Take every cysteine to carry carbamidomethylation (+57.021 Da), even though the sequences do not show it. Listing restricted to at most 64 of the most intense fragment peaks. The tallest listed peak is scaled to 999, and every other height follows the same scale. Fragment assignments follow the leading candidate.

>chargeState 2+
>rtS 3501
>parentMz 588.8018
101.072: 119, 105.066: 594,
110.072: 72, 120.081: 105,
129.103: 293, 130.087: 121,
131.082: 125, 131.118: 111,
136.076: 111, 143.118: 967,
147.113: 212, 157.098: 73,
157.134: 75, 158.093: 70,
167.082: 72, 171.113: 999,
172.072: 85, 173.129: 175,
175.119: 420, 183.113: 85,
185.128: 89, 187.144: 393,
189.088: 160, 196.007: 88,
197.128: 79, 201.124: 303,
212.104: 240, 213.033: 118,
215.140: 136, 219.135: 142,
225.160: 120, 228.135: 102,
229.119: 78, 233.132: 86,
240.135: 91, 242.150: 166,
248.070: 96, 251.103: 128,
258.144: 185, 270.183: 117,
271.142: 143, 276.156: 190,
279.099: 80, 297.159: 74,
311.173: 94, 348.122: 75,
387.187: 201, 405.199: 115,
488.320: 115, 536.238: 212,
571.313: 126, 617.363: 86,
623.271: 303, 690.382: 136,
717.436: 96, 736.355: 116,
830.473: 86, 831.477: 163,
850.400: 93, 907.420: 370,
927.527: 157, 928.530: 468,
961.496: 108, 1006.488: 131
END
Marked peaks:
147.113,y1
276.156,y2
405.199,y3
536.238,y4
623.271,y5
736.355,y6
850.400,y7
907.420,y8
1006.488,y9
171.113,b2
270.183,b3
129.103,y1-H2O
130.087,y1-NH3
258.144,y2-H2O
387.187,y3-H2O
143.118,a2
228.135,AVG internal
271.142,VGN internal
348.122,SME internal
Best hit: VAVGNLSMEEK, very high
PTMs: none
Monoisotopic mass: 1175.5856 Da
Neutral mass: 1175.589 Da
Termini: one end was not made by the enzyme

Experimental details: The sample originates from Arabidopsis thaliana. The proteins were cleaved with trypsin. The peptide ions were fragmented by HCD; the mass spectrometer was Q Exactive Plus.